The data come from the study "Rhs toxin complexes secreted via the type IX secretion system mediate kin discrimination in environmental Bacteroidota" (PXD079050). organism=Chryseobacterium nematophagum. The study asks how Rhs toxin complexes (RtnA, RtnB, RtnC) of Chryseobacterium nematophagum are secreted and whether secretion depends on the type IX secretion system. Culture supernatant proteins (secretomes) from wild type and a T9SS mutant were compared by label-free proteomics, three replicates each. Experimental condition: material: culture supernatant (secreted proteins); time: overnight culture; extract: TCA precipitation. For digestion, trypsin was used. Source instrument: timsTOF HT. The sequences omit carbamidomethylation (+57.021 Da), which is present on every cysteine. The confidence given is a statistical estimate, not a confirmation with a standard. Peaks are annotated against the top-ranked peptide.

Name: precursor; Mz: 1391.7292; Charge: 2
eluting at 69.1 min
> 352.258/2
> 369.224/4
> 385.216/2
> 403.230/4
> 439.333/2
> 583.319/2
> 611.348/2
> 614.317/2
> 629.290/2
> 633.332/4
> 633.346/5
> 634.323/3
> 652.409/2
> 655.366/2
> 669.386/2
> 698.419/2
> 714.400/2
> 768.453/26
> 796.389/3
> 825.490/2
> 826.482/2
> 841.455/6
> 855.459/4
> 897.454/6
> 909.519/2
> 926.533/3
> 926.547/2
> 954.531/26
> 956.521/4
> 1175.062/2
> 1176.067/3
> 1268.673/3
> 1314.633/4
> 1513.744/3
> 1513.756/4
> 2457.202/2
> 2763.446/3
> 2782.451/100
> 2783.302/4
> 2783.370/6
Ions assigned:
403.230 → y3+
633.332 → y5+
897.454 → y7+
1513.756 → y13+
2457.202 → y21+
439.333 → b4+
768.453 → b7+
954.531 → b8+
926.533 → a8+
2782.451 → parent+
Top hit: LVILEEAWPFASISSEITYMVQQK
Match confidence: probable
Lower-ranked matches: none found
Modifications: none
Chemical formula: C129H200N28O38S
Theoretical neutral mass: 2781.4299 Da
Mass error: +5.0 ppm
Intensity explained: 67%
Organism: Chryseobacterium nematophagum
Residues the ladder does not order: L1-I3, E5-A7, P9-A11, S12-I17, T18-Y19, M20-V21, Q22-K24